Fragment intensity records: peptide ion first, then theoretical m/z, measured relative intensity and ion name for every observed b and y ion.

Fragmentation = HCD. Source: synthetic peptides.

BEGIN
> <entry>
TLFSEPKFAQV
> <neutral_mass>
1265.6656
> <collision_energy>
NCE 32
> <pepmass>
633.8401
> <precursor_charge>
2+
Peak m/z  rel_int   annotation
=============================
118.0863  9         y1
215.1390  99        b2
246.1448  6         y2
317.1819  6         y3
362.2074  11        b3
449.2395  3         b4
464.2504  4         y4
578.2820  2         b5
592.3453  8         y5
689.3981  100       y6
818.4407  8         y7
905.4727  24        y8
950.4982  3         b8
1021.5353 6         b9
1052.5411 34        y9
1149.5939 2         b10
END

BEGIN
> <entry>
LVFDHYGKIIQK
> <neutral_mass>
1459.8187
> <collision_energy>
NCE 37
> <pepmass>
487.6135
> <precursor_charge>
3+
Peak m/z  rel_int   annotation
=============================
147.1128  65        y1
213.1598  54        b2
275.1714  58        y2
388.2554  58        y3
416.7030  2         b7²⁺
425.2633  4         y7²⁺
480.7505  4         b8²⁺
493.7927  100       y8²⁺
501.3395  25        y4
537.2925  2         b9²⁺
551.3062  30        y9²⁺
612.3140  2         b5
624.8404  49        y10²⁺
629.4344  9         y5
674.3746  18        y11²⁺
686.4559  71        y6
775.3774  1         b6
849.5193  64        y7
960.4938  10        b8
986.5782  10        y8
1073.5779 9         b9
1101.6051 6         y9
END

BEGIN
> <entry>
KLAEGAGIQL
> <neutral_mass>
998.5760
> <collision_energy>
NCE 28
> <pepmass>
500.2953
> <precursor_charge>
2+
Peak m/z  rel_int   annotation
=============================
132.1019  26        y1
260.1605  21        y2
313.2234  4         b3
314.1767  5         b7²⁺
370.7187  8         b8²⁺
434.7480  3         b9²⁺
442.2660  6         b4
570.3246  14        b6
627.3461  94        b7
740.4301  100       b8
868.4887  35        b9
END

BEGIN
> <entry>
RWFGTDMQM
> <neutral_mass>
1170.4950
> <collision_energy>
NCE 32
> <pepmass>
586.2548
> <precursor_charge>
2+
Peak m/z  rel_int   annotation
=============================
150.0583  16        y1
278.1169  5         y2
343.1877  4         b2
490.2561  5         b3
547.2776  4         b4
648.3253  6         b5
763.3522  100       b6
894.3927  28        b7
1022.4512 13        b8
END

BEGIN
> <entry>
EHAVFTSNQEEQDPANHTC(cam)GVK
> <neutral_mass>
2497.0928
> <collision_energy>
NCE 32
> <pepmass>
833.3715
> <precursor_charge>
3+
Peak m/z  rel_int   annotation
=============================
147.1128  21        y1
267.1088  91        b2
338.1459  87        b3
437.2143  31        b4
443.7136  12        y8²⁺
463.2333  22        y4
492.2400  43        y9²⁺
564.2810  27        y5
584.2827  20        b5
701.3399  17        y6
758.3210  12        b13²⁺
815.3829  22        y7
886.4053  17        b8
957.9160  15        y17²⁺
983.4727  100       y9
1014.4639 13        b9
1098.4996 25        y10
1143.5065 10        b10
1226.5582 10        y11
END

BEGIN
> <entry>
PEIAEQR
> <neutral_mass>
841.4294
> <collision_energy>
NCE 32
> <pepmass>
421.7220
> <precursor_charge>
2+
Peak m/z  rel_int   annotation
=============================
175.1190  32        y1
227.1026  61        b2
303.1775  37        y2
340.1867  7         b3
432.2201  11        y3
503.2572  51        y4
616.3413  100       y5
745.3839  88        y6
END

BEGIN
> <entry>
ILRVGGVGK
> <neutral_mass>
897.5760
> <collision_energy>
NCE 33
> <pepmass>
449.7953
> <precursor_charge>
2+
Peak m/z  rel_int   annotation
=============================
147.1128  73        y1
204.1343  100       y2
227.1754  7         b2
303.2027  6         y3
336.7112  3         y7²⁺
348.2318  2         b7²⁺
360.2242  4         y4
376.7425  3         b8²⁺
383.2765  21        b3
393.2532  16        y8²⁺
417.2456  8         y5
482.3449  3         b4
516.3140  11        y6
539.3664  7         b5
596.3879  87        b6
672.4152  31        y7
695.4563  80        b7
752.4777  84        b8
785.4992  44        y8
END

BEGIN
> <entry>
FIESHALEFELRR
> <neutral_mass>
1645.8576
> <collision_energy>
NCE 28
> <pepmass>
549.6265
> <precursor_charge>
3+
Peak m/z  rel_int   annotation
=============================
175.1190  2         y1
222.6557  2         y3²⁺
261.1598  9         b2
360.7112  3         y5²⁺
390.2024  2         b3
481.7745  1         y7²⁺
517.2931  6         y8²⁺
585.8226  8         y9²⁺
629.3386  25        y10²⁺
693.8599  100       y11²⁺
750.4019  15        y12²⁺
END

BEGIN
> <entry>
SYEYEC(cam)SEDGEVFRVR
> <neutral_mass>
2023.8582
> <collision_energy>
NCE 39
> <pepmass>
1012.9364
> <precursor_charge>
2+
Peak m/z  rel_int   annotation
=============================
175.1190  45        y1
251.1026  100       b2
274.1874  16        y2
380.1452  61        b3
489.2618  11        y8²⁺
543.2086  7         b4
676.4253  9         y5
677.3145  16        y11²⁺
823.3674  15        y13²⁺
862.4894  46        y7
977.5163  8         y8
1193.5909 9         y10
END

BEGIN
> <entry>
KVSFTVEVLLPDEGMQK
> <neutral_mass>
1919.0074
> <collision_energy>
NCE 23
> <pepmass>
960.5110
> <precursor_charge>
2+
Peak m/z  rel_int   annotation
=============================
228.1707  2         b2
275.1714  6         y2
315.2027  3         b3
406.2119  3         y3
462.2711  6         b4
463.2333  8         y4
563.3188  6         b5
592.2759  23        y5
662.3872  20        b6
707.3029  3         y6
791.4298  17        b7
804.3557  100       y7
887.4582  3         b16²⁺
890.4982  27        b8
896.4635  3         y16²⁺
917.4397  46        y8
1003.5823 38        b9
1030.5238 36        y9
1116.6664 70        b10
1129.5922 18        y10
1258.6348 27        y11
1328.7460 10        b12
1357.7031 16        y12
1457.7886 4         b13
1458.7509 12        y13
1605.8192 5         y14
1692.8513 12        y15
1791.9197 2         y16
END

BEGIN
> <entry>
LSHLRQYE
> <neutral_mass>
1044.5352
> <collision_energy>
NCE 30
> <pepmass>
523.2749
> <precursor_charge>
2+
Peak m/z  rel_int   annotation
=============================
148.0604  5         y1
201.1234  7         b2
311.1237  5         y2
338.1823  12        b3
368.2166  8         b6²⁺
423.2169  100       y6²⁺
449.7483  12        b7²⁺
451.2664  4         b4
466.7329  39        y7²⁺
595.2834  17        y4
607.3674  7         b5
708.3675  29        y5
735.4260  6         b6
845.4265  18        y6
932.4584  11        y7
END

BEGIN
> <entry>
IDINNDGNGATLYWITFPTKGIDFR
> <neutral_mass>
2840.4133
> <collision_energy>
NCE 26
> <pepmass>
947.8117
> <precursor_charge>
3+
Peak m/z  rel_int   annotation
=============================
175.1190  5         y1
229.1183  38        b2
322.1874  100       y2
342.2024  14        b3
437.2143  5         y3
456.2453  10        b4
467.2613  11        y8²⁺
540.7955  2         y9²⁺
570.2882  9         b5
591.3193  8         y10²⁺
607.3198  10        y5
647.8613  7         y11²⁺
685.3151  13        b6
735.4148  2         y6
740.9010  13        y12²⁺
822.4327  17        y13²⁺
836.4625  4         y7
878.9747  11        y14²⁺
929.4985  33        y15²⁺
933.5153  49        y8
965.0171  13        y16²⁺
993.5278  55        y17²⁺
1050.5493 17        y18²⁺
1079.0601 60        y19²⁺
1080.5836 28        y9
1136.5735 36        y20²⁺
1181.6313 35        y10
1193.5950 42        y21²⁺
1198.5698 3         b12
1250.6165 36        y22²⁺
1294.7155 12        y11
1307.1584 3         y23²⁺
1361.6332 3         b13
1364.6719 5         y24²⁺
1480.7947 12        y12
1643.8580 5         y13
1756.9421 2         y14
END